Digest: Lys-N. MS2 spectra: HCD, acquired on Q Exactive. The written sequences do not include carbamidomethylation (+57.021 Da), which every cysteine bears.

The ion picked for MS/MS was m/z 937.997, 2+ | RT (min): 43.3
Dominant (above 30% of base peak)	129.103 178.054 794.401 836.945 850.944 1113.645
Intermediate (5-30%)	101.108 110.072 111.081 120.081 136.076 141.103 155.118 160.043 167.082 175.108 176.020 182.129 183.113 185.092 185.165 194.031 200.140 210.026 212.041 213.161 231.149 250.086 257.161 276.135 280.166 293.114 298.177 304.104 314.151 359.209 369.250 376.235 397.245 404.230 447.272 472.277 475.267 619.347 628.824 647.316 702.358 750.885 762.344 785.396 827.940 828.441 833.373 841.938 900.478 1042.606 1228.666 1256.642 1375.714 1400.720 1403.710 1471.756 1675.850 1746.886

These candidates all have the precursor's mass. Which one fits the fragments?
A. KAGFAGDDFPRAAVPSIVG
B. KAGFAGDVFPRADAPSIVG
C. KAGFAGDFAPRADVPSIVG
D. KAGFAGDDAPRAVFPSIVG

Option D. Per candidate, the matched b and y ions number 20 for A, 18 for B, 18 for C and 25 for D.

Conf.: almost certain
What each peak is:
b16++ 794.401
y11 1113.645
b17++ 850.944
Imm-F 120.081
PSI internal 298.177
y14 1400.720
y5 472.277
b8 762.344
b14 1403.710
PS internal 185.092
y12 1228.666
b16-H2O++ 785.396
b14++ 702.358
b18++ 900.478
y15 1471.756
y2 175.108
PSI-H2O internal 280.166
b17-H2O++ 841.938
b5 475.267
y10 1042.606
b2 200.140
PSIV internal 397.245
b4 404.230
b7 647.316
a4 376.235
a5 447.272
AGF internal 276.135
a14 1375.714
y17 1675.850
b13 1256.642
IV internal 213.161
PS-H2O internal 167.082
y18 1746.886
b3 257.161
y6 619.347
b13++ 628.824
b15++ 750.885
IV-CO internal 185.165
b2-H2O 182.129
a1 101.108
b2-NH3 183.113
b9 833.373